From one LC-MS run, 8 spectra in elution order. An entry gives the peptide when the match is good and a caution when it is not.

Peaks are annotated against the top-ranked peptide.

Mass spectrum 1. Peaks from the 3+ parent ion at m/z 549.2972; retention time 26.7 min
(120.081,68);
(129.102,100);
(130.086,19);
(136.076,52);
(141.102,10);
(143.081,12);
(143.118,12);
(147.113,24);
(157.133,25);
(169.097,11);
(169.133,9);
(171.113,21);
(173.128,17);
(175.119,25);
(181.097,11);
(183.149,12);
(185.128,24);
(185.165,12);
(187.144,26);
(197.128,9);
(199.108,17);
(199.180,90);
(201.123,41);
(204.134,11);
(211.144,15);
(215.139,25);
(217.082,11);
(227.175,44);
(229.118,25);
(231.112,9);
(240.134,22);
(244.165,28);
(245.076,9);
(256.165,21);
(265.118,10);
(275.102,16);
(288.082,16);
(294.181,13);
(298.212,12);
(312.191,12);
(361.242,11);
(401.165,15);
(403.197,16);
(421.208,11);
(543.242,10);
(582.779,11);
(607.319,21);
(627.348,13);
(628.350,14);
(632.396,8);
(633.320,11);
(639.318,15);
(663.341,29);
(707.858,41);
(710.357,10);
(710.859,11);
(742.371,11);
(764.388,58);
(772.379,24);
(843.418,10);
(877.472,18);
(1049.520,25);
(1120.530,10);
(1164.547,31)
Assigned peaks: 147.11 = y1+ +K | 663.34 = y5+ | 764.39 = y6+ +T | 877.47 = y7+ +I | 1049.52 = y9+ +GD | 1164.55 = y10+ +D | 582.78 = y10++ | 639.32 = y11++ +L | 710.36 = y13++ +AA | 227.18 = b2+ +IL | 298.21 = b3+ +A | 129.10 = y1-H2O+ | 130.09 = y1-NH3+ | 199.18 = a2+ | 256.17 = LAA internal | 288.08 = DGD internal | 401.17 = LDGD internal | 710.86 = y13++ isotope
Interpretation: ILAALDGDITD(cam)STRK, 70%

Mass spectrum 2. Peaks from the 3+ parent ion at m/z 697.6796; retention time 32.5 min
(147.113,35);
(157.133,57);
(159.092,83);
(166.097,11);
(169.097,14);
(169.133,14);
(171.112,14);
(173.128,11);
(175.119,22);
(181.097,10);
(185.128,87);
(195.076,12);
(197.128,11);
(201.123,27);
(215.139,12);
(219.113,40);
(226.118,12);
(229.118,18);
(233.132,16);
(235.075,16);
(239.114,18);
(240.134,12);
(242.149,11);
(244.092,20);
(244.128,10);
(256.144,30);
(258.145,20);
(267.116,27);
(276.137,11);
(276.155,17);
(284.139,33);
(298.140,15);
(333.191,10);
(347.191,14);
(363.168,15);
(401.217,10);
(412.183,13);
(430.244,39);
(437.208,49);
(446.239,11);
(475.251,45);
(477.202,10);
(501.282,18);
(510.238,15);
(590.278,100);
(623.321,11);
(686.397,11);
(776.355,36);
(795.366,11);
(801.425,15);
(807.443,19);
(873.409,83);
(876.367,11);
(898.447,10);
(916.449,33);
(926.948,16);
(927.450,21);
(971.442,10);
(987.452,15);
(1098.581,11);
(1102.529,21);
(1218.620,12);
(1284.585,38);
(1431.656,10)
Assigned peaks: 147.11 = y1+ +K | 276.16 = y2+ +E | 347.19 = y3+ +A | 475.25 = y5+ +GA | 590.28 = y6+ +N(deam) | 776.36 = y7+ +W | 873.41 = y8+ +P | 437.21 = y8++ | 987.45 = y9+ +N | 1284.59 = y12+ +PAE | 1431.66 = y13+ +F | 185.13 = b2+ +IA | 807.44 = b7+ | 1218.62 = b11+ | 258.15 = y2-H2O+ | 157.13 = a2+ | 169.10 = PA internal | 173.13 = LS-CO internal | 201.12 = LS internal | 235.08 = SM(ox) internal | 244.09 = EN internal | 256.14 = PW-CO internal | 276.14 = M(ox)K internal | 284.14 = PW internal | 298.14 = PAE internal | 363.17 = SM(ox)K internal | 412.18 = PAEN internal | 510.24 = SM(ox)KF internal | 159.09 = immonium W
Interpretation: IALSM(ox)KFPAENPWN(deam)GAAEK, 99%
Formula: C94H143N23O29S
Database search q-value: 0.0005

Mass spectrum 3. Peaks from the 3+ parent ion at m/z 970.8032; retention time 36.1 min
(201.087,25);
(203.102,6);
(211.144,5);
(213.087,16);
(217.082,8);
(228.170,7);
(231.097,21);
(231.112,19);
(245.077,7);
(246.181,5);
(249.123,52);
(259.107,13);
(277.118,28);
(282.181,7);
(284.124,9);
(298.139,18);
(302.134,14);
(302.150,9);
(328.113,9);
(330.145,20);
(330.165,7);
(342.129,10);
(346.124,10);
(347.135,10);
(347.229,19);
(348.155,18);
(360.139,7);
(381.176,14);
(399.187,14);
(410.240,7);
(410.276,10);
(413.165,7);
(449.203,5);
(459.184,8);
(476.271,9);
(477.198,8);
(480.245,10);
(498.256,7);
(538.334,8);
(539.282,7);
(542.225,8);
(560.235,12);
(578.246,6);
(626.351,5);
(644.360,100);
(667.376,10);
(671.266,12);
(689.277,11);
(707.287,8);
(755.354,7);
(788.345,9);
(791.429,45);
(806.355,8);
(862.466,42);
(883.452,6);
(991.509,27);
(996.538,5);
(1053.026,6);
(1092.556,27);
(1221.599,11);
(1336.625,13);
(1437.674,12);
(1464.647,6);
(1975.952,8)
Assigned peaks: 246.18 = y2+ +VK | 347.23 = y3+ +T | 476.27 = y4+ +E | 644.36 = y6+ +PA | 791.43 = y7+ +F | 862.47 = y8+ +A | 991.51 = y9+ +E | 1092.56 = y10+ +T | 1221.60 = y11+ +E | 1336.63 = y12+ +D | 1437.67 = y13+ +T | 1975.95 = y18+ | 277.12 = b2+ +EF | 348.16 = b3+ +A | 477.20 = b4+ +E | 578.25 = b5+ +T | 707.29 = b6+ +E | 806.36 = b7+ +V | 228.17 = y2-H2O+ | 626.35 = y6-H2O+ | 259.11 = b2-H2O+ | 330.15 = b3-H2O+ | 459.18 = b4-H2O+ | 560.24 = b5-H2O+ | 689.28 = b6-H2O+ | 788.35 = b7-H2O+ | 249.12 = a2+ | 449.20 = a4+ | 201.09 = AE internal | 203.10 = ET-CO internal | 211.14 = PL internal | 213.09 = ET-H2O internal | 217.08 = TD internal | 231.10 = ET internal | 245.08 = DE internal | 282.18 = PLA internal | 284.12 = AET-H2O internal | 298.14 = PAE internal | 302.13 = AET internal | 328.11 = ETD-H2O internal | 330.17 = TEV internal | 342.13 = ETE-H2O internal | 346.12 = ETD internal | 360.14 = ETE internal | 399.19 = PAET internal | 410.24 = PLAQ internal | 410.28 = KPLA internal | 498.26 = PAETV internal | 539.28 = PLAQE internal
Interpretation: EFAETEVKPLAQETDETEAFPAETVK selected as M+1, 85%; EFAETEVKPLAQ(deam)ETDETEAFPAETVK, 15%
Either deamidation, or the instrument picked a heavier isotope.
Formula: C128H197N29O48
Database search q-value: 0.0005

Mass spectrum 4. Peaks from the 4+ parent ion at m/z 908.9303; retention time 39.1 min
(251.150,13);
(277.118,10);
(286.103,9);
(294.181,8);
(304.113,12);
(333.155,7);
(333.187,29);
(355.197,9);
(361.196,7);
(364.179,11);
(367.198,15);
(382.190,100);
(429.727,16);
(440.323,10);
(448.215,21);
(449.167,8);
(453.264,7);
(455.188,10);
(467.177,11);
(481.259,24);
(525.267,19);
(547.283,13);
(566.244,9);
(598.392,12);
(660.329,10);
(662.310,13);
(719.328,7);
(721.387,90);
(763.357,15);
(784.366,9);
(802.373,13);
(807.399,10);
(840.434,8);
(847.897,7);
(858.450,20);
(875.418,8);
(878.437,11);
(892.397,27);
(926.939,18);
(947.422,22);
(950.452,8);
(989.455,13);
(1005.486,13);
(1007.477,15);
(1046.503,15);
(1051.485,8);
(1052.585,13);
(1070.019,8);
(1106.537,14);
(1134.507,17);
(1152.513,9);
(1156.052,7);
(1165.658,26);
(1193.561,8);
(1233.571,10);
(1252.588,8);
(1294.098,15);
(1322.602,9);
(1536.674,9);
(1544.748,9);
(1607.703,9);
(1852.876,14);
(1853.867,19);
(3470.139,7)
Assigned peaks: 367.20 = y3+ +YGK | 525.27 = y5+ +SA | 721.39 = y7+ +PV | 361.20 = y7++ | 858.45 = y8+ +H | 429.73 = y8++ | 1852.88 = y16+ | 926.94 = y16++ | 1070.02 = y19++ +GTK | 1156.05 = y21++ +GN(deam) | 1294.10 = y23++ +FE | 950.45 = y25+++ +YV | 1051.49 = y28+++ +STD | 847.90 = y30++++ +HV | 382.19 = b3+ +MIH | 481.26 = b4+ +V | 784.37 = b7+ +STD | 947.42 = b8+ +Y | 1046.50 = b9+ +V | 1193.56 = b10+ +F | 1322.60 = b11+ +E | 840.43 = y8-H2O+ | 364.18 = b3-H2O+ | 453.26 = a4+ | 251.15 = IH internal | 277.12 = FE internal | 286.10 = STD-H2O internal | 304.11 = STD internal | 355.20 = PVSA internal | 449.17 = FEGN(deam) internal | 467.18 = STDY internal | 1853.87 = y16+ isotope
Interpretation: MIHVSTDYVFEGN(deam)GTKPYTEFDEIHPVSAYGK, 85%
Formula: C165H238N38O53S
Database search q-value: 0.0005

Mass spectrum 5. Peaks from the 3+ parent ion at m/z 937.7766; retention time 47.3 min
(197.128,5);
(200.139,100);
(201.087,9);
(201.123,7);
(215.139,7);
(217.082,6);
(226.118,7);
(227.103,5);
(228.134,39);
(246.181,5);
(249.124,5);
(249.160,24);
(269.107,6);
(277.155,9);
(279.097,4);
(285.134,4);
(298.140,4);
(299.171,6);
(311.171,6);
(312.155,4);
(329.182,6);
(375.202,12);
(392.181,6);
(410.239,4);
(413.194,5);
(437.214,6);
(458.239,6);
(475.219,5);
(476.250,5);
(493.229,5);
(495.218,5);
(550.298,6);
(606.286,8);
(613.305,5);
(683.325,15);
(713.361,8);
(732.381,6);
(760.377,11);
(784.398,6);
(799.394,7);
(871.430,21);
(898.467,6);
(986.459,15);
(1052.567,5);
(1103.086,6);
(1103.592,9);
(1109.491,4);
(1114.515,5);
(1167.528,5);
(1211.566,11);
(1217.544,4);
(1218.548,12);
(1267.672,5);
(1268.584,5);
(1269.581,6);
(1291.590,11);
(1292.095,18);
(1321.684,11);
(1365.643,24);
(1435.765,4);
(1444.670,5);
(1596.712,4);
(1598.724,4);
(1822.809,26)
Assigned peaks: 437.21 = y3+ +FDR | 550.30 = y4+ +L | 713.36 = y5+ +Y | 784.40 = y6+ +A | 871.43 = y7+ +S | 986.46 = y8+ +D | 1114.52 = y9+ +Q | 1211.57 = y10+ +P | 606.29 = y10++ | 1268.58 = y11+ +G | 1365.64 = y12+ +P | 683.33 = y12++ | 1596.71 = y14+ +AC(cam) | 1822.81 = y16+ +PE | 1167.53 = y20++ | 1291.59 = y22++ +FT | 228.13 = b2+ +NI | 375.20 = b3+ +F | 476.25 = b4+ +T | 1444.67 = b12+ | 1109.49 = y19-NH3++ | 458.24 = b4-H2O+ | 200.14 = a2+ | 201.09 = EA internal | 201.12 = TV internal | 226.12 = PQ internal | 227.10 = PE internal | 249.12 = FT internal | 249.16 = YL-CO internal | 277.16 = YL internal | 285.13 = FH internal | 298.14 = PEA internal | 311.17 = TVQ-H2O internal | 329.18 = TVQ internal | 413.19 = QFH internal | 495.22 = PGPQD internal | 1269.58 = y11+ isotope | 1292.10 = y22++ isotope
Interpretation: NIFTVQFHPEAC(cam)PGPQDSAYLFDR selected as M+2, 99%
Formula: C127H181N33O38S
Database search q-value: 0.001

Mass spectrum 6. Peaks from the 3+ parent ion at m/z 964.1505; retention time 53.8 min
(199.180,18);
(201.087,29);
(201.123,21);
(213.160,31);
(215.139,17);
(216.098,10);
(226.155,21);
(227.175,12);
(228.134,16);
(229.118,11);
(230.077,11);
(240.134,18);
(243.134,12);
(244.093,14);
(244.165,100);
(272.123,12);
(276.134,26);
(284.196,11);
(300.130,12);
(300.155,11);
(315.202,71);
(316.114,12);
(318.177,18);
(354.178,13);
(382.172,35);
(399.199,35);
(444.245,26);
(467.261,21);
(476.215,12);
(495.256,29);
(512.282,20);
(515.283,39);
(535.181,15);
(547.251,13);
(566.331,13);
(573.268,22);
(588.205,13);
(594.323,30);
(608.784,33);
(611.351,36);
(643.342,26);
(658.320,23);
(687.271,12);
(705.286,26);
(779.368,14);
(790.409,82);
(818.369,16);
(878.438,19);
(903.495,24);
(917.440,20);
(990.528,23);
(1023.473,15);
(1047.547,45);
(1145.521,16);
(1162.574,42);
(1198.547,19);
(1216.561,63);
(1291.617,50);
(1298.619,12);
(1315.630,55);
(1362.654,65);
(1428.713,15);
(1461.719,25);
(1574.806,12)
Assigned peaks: 244.17 = y2+ +PK | 315.20 = y3+ +A | 444.25 = y4+ +E | 515.28 = y5+ +A | 643.34 = y6+ +Q | 790.41 = y7+ +F | 903.50 = y8+ +I | 990.53 = y9+ +S | 1047.55 = y10+ +G | 1162.57 = y11+ +D | 1291.62 = y12+ +E | 1362.65 = y13+ +A | 1461.72 = y14+ +V | 1574.81 = y15+ +L | 300.13 = b4+ | 399.20 = b5+ +V | 512.28 = b6+ +L | 611.35 = b7+ +V | 1145.52 = b13+ | 1216.56 = b14+ +A | 1315.63 = b15+ +V | 1428.71 = b16+ +L | 226.16 = y2-H2O+ | 382.17 = b5-NH3+ | 495.26 = b6-NH3+ | 594.32 = b7-NH3+ | 1198.55 = b14-H2O+ | 201.09 = AE internal | 201.12 = SI internal | 213.16 = VL internal | 228.13 = GAV internal | 230.08 = GDG internal | 244.09 = AGD internal | 272.12 = AEA internal | 276.13 = FQ internal | 284.20 = AVL internal | 300.16 = VAE internal | 316.11 = AED internal | 476.22 = FQAE internal
Interpretation: GAGNVLVSM(ox)AGDGAVLVAEDGSIFQAEAPK selected as M+1, 99%
Formula: C124H201N33O44S
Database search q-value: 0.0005

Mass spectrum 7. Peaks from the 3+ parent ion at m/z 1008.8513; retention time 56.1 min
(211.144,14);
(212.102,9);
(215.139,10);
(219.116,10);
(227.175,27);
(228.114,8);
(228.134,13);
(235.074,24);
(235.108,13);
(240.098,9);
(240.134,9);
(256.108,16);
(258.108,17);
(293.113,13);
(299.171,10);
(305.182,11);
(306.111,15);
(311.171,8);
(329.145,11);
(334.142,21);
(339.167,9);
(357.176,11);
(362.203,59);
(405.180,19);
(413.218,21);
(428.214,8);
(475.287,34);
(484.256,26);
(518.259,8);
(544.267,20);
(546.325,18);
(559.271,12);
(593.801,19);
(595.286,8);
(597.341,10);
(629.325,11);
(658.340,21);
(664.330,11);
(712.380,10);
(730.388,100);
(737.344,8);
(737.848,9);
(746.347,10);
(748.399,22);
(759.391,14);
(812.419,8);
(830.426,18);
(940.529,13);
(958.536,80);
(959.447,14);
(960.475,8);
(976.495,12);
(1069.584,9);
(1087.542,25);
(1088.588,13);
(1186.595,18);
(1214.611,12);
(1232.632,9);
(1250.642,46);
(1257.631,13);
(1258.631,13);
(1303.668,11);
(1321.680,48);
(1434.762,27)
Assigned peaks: 305.18 = y3+ +TGK | 362.20 = y4+ +G | 475.29 = y5+ +I | 546.33 = y6+ +A | 748.40 = y7+ +W(ox) | 958.54 = y9+ +PI | 1250.64 = y11+ +YE | 1321.68 = y12+ +A | 1434.76 = y13+ +I | 559.27 = b5+ | 658.34 = b6+ +V | 759.39 = b7+ +T | 830.43 = b8+ +A | 544.27 = b10++ +EQ | 1186.60 = b11+ +V | 593.80 = b11++ | 1257.63 = b12+ +A | 629.33 = b12++ | 746.35 = b14++ +SM(ox) | 730.39 = y7-H2O+ | 940.53 = y9-H2O+ | 1232.63 = y11-H2O+ | 1303.67 = y12-H2O+ | 812.42 = b8-H2O+ | 737.34 = b14-H2O++ | 960.48 = b18-H2O++ | 211.14 = PI internal | 228.13 = QV internal | 235.07 = SM(ox) internal | 235.11 = AY internal | 240.10 = EQ-H2O internal | 258.11 = EQ internal | 293.11 = YE internal | 299.17 = QVA internal | 306.11 = ASM(ox) internal | 329.15 = AEQ internal | 334.14 = SM(ox)V internal | 339.17 = EQV-H2O internal | 357.18 = EQV internal | 405.18 = VASM(ox) internal | 413.22 = PIW(ox) internal | 428.21 = AEQV internal | 484.26 = PIW(ox)A internal | 597.34 = PIW(ox)AI internal | 737.85 = b14-H2O++ isotope | 1258.63 = b12+ isotope
Interpretation: SDLKDVTAEQVASM(ox)VIAYEPIW(ox)AIGTGK, 75%

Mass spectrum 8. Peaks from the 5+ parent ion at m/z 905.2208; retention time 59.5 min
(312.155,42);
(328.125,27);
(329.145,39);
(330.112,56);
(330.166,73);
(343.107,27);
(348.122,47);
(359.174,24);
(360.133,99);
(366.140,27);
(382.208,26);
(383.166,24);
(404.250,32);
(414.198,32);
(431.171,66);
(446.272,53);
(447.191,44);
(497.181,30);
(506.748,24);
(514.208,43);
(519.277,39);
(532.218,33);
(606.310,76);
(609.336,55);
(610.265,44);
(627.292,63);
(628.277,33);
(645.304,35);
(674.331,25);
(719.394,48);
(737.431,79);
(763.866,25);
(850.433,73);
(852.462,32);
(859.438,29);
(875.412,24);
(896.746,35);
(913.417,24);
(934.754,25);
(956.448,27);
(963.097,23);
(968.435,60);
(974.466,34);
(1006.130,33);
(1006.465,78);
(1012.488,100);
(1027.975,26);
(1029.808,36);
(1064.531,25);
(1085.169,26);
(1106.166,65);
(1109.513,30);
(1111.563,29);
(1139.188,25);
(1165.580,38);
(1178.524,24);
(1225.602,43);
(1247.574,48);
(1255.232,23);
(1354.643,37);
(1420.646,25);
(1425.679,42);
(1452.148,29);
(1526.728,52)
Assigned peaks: 446.27 = y4+ | 609.34 = y5+ +Y | 737.43 = y6+ +K | 852.46 = y7+ +D | 1012.49 = y8+ +C(cam) | 506.75 = y8++ | 1111.56 = y9+ +V | 1225.60 = y10+ +N | 1354.64 = y11+ +E | 1425.68 = y12+ +A | 1526.73 = y13+ +T | 763.87 = y13++ | 1027.98 = y17++ | 1109.51 = y18++ +Y | 934.75 = y23+++ | 1452.15 = y24++ +T | 968.44 = y24+++ | 1006.13 = y25+++ +L | 1029.81 = y26+++ +A | 1106.17 = y28+++ +ND | 1139.19 = y29+++ +V | 360.13 = b3+ +MNN | 431.17 = b4+ +A | 532.22 = b5+ +T | 645.30 = b6+ +I | 974.47 = b9+ +IDT | 343.11 = b3-NH3+ | 514.21 = b5-H2O+ | 627.29 = b6-H2O+ | 628.28 = b6-NH3+ | 956.45 = b9-H2O+ | 312.16 = IDT-H2O internal | 329.15 = VND internal | 330.11 = DTM-H2O internal | 330.17 = IDT internal | 348.12 = DTM internal | 414.20 = NDAL internal | 447.19 = DTMV internal | 1006.47 = y25+++ isotope
Interpretation: MNNATIIDTMVNDALTDAFNHYHM(ox)MITAENVC(cam)DKYGITR selected as M+2, 50%; MNNATIIDTMVNDALTDAFNHYHMM(ox)ITAENVC(cam)DKYGITR selected as M+2, 45%
The fragments leave the site open.

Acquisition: The sample comes from Roseburia intestinalis L1-82. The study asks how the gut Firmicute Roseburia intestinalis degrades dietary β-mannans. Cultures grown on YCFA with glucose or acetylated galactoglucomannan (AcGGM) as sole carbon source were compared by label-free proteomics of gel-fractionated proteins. Proteolysis was carried out with trypsin. Data were collected with HCD fragmentation on Q Exactive.